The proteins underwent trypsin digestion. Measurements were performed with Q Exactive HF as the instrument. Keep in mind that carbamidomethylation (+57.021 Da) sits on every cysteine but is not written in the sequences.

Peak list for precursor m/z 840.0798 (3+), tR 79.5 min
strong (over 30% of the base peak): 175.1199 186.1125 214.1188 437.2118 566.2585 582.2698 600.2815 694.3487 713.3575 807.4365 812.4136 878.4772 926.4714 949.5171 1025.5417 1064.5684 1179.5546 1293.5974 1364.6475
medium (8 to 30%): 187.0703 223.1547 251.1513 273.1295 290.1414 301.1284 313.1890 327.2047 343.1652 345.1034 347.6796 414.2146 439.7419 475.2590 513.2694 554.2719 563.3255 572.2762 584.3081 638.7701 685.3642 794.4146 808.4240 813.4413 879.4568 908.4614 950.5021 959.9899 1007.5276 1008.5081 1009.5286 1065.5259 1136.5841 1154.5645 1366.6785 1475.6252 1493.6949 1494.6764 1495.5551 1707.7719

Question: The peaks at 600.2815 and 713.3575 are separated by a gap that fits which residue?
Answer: Gap of 113.0760 observed, consistent with residue mass 113.0841 for leucine or isoleucine (L/I).

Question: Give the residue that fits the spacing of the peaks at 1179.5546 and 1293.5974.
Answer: A difference of 114.0428 is observed; it matches asparagine (N), residue mass 114.0429.

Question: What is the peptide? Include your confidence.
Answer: EGLYHIVNVEANDDAALKEFDR
Match probability: 99%

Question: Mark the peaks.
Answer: 175.1199 [y1]; 187.0703 [b2]; 214.1188 [internal VN]; 223.1547 [internal HI-CO]; 251.1513 [internal HI]; 290.1414 [y2]; 301.1284 [internal YH]; 313.1890 [internal VNV]; 327.2047 [internal IVN]; 345.1034 [internal NDD]; 347.6796 [y5++]; 414.2146 [internal LYH]; 437.2118 [y3]; 439.7419 [y7++]; 475.2590 [y8++]; 513.2694 [b9++]; 566.2585 [y4]; 582.2698 [b5-H2O]; 600.2815 [b5]; 685.3642 [a6]; 694.3487 [y5]; 713.3575 [b6]; 794.4146 [b7-H2O]; 807.4365 [y6]; 878.4772 [y7]; 908.4614 [b8-H2O]; 926.4714 [b8]; 949.5171 [y8]; 959.9899 [y17++]; 1007.5276 [b9-H2O]; 1008.5081 [b9-NH3]; 1025.5417 [b9]; 1136.5841 [b10-H2O]; 1154.5645 [b10]; 1179.5546 [y10]; 1293.5974 [y11]; 1364.6475 [y12]; 1493.6949 [y13]

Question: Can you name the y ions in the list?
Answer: y1, y2, y3, y4, y5, y6, y7, y8, y10, y11, y12, y13 and y17.

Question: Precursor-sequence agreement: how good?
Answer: Taking 840.0785 as the calculated m/z, the error equals +1.6 ppm.